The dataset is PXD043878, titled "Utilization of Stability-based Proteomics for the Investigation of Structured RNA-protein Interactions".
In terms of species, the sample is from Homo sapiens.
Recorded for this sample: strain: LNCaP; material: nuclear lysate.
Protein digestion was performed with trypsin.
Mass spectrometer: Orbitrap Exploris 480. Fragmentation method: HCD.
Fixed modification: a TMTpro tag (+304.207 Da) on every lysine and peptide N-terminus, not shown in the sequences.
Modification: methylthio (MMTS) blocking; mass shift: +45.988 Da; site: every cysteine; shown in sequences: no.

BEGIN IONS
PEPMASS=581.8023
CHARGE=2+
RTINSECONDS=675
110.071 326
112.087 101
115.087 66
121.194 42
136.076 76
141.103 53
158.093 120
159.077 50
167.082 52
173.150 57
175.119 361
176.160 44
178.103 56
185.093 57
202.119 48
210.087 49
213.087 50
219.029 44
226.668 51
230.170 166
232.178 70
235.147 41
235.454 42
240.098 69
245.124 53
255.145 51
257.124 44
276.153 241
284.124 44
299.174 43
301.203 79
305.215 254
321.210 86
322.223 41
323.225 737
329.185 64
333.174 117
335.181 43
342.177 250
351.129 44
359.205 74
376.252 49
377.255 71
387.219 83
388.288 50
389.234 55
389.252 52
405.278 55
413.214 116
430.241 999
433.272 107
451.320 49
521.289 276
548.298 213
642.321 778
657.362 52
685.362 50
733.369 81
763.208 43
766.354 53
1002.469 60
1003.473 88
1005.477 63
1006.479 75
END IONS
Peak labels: y4+ at 430.24, y6+ at 642.32, y1+ at 175.12, b2+ at 521.29, whole tag at 305.22, y3-NH3+ at 342.18, y1-NH3+ at 158.09, y4-NH3+ at 413.21, imm R-NH3 at 112.09, b4+ at 733.37, y3+ at 359.21, y2-NH3+ at 245.12, internal-PDA at 284.12
Assignment: TDPDAPSR, fairly confident, 95%
Formula: C42[13C]7H80N12[15N]2O18
Bond coverage: 4 of 7
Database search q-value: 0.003
From protein: Phosphatidylethanolamine-binding protein 1 (PEBP1, P30086)
Location: 69-76
Observed mass: 1161.590 Da
Cleavage: one end was not made by the enzyme
Order not shown by the fragments: T1-D2, P3-D4, P6-S7